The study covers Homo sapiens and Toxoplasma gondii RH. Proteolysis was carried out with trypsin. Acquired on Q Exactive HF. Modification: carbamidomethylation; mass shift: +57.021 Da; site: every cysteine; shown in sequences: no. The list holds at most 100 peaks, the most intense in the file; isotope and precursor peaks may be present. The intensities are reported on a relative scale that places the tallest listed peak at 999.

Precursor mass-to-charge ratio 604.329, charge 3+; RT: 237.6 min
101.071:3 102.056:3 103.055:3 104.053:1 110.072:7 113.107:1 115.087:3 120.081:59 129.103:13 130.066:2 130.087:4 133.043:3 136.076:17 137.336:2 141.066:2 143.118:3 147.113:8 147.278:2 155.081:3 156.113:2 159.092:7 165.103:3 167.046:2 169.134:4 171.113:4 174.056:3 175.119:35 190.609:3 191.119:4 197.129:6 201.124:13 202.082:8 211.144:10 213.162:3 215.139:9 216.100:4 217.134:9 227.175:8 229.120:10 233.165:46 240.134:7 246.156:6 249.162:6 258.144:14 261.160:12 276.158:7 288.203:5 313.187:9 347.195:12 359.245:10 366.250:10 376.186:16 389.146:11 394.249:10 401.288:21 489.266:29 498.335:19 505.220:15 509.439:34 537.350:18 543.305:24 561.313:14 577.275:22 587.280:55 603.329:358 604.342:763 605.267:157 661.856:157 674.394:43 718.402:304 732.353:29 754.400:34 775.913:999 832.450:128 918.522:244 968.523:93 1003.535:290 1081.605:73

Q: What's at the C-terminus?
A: The residue is arginine (R).

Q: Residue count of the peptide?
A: 14 amino acid residues.

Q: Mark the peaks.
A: 175.12 [y1 +R] | 288.20 [y2 +L] | 401.29 [y3 +L] | 498.34 [y4 +P] | 1003.54 [y8] | 661.86 [y10++ +YR] | 718.40 [y11++ +I] | 775.91 [y12++ +D] | 832.45 [y13++ +L] | 261.16 [b2 +FL] | 376.19 [b3 +D] | 489.27 [b4 +I] | 233.17 [a2] | 201.12 [int. LD-CO] | 211.14 [int. PL] | 227.18 [int. LL] | 229.12 [int. LD] | 120.08 [Imm-F] | 133.04 [Imm-C(cam)] | 136.08 [Imm-Y]

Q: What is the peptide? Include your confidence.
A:
- FLDIYRPCFTPLLR - 99%

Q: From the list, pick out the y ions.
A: y1, y2, y3, y4, y8, y10, y11, y12 and y13.

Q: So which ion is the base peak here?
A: The annotation at m/z 775.913 is y12++, which stands for the last 12 residues (DIYRPCFTPLLR), charge 2+.

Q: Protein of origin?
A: NUC173 domain protein (BN1205_046360, B9QFR6, Toxoplasma gondii), residues 781 to 794.